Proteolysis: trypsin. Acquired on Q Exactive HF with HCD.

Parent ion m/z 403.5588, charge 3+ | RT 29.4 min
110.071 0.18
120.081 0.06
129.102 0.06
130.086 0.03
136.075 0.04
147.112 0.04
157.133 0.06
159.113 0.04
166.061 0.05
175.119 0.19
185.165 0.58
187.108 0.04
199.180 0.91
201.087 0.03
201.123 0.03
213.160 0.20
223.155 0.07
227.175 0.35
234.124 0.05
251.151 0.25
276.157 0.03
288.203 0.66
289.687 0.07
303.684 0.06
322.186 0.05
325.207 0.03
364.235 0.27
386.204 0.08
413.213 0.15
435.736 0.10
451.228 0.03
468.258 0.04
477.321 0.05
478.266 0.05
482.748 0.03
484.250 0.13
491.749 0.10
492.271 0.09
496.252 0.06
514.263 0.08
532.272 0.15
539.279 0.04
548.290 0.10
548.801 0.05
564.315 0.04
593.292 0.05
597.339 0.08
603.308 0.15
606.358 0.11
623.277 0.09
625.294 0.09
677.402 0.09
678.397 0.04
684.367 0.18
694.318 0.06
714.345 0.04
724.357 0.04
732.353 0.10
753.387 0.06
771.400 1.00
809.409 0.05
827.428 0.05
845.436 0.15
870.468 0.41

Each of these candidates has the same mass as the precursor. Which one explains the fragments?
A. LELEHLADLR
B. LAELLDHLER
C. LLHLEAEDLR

C fits best. The counts of b and y ions that match are 3 for A, 2 for B and 14 for C.

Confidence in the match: high
Fragment ions: 110.071 immonium H | 175.119 y1 | 199.180 a2 | 201.087 internal EA | 223.155 internal LH-CO | 227.175 b2 | 251.151 internal LH | 288.203 y2 | 303.684 b5++ | 364.235 b3 | 386.204 y3-NH3 | 451.228 internal HLEA | 477.321 b4 | 482.748 y8-H2O++ | 491.749 y8++ | 514.263 y4-H2O | 532.272 y4 | 548.290 y9++ | 603.308 y5 | 606.358 b5 | 677.402 b6 | 714.345 y6-H2O | 732.353 y6 | 827.428 y7-H2O | 845.436 y7
Looks chimeric with: IIIVSSLAHEK, 3+, precursor 403.91. Ions: 147.112 y1 | 276.157 y2 | 413.213 y3 | 484.250 y4 | 597.339 y5 | 684.367 y6 | 771.400 y7 | 870.468 y8